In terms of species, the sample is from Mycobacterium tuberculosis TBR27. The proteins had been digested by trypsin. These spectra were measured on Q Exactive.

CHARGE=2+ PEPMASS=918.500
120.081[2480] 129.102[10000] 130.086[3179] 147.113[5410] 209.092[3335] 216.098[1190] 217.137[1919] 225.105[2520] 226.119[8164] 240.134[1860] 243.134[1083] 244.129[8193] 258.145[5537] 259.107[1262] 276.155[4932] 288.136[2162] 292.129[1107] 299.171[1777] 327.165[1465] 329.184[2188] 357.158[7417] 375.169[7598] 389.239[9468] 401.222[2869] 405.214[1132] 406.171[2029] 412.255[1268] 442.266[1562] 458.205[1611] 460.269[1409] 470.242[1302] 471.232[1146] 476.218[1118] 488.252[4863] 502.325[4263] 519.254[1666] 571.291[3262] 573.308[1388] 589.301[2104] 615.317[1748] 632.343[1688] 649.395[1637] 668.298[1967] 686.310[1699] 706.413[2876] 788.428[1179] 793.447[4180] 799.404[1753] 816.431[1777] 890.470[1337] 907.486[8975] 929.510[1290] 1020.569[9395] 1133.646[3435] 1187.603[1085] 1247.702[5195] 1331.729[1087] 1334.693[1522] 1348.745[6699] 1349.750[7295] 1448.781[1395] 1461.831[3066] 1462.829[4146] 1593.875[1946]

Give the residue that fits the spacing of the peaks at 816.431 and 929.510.
The step is 113.079; leucine or isoleucine (L/I) has residue mass 113.084 and matches it.

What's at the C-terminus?
That is lysine (K).

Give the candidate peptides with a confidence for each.
DKMLTNLINSGFILEK
ID confidence: confident, 99%

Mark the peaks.
147.113 -> y1, 276.155 -> y2, 389.239 -> y3, 502.325 -> y4, 649.395 -> y5, 706.413 -> y6, 793.447 -> y7, 907.486 -> y8, 1020.569 -> y9, 1133.646 -> y10, 1247.702 -> y11, 1348.745 -> y12, 1461.831 -> y13, 244.129 -> b2, 375.169 -> b3, 488.252 -> b4, 589.301 -> b5, 816.431 -> b7, 929.510 -> b8, 1187.603 -> b11, 129.102 -> y1-H2O, 130.086 -> y1-NH3, 258.145 -> y2-H2O, 890.470 -> y8-NH3, 1331.729 -> y12-NH3, 788.428 -> y14-NH3 2+, 226.119 -> b2-H2O, 357.158 -> b3-H2O, 470.242 -> b4-H2O, 471.232 -> b4-NH3, 571.291 -> b5-H2O, 686.310 -> b6-NH3, 799.404 -> b7-NH3, 216.098 -> int TN, 243.134 -> int LE, 259.107 -> int NSG, 292.129 -> int SGF, 329.184 -> int LTN, 405.214 -> int SGFI, 406.171 -> int NSGF, 442.266 -> int LTNL, 120.081 -> imm(F), 1349.750 -> y12 13C, 1462.829 -> y13 13C

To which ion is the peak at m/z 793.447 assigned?
The peak at m/z 793.447 is y7: the last 7 residues (SGFILEK), charge 1+.

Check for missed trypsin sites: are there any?
The count is 1, after K2.

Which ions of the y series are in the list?
y1, y2, y3, y4, y5, y6, y7, y8, y9, y10, y11, y12 and y13.

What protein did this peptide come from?
Glutamine synthetase (glnA1, P9WN39), residues 200 to 215.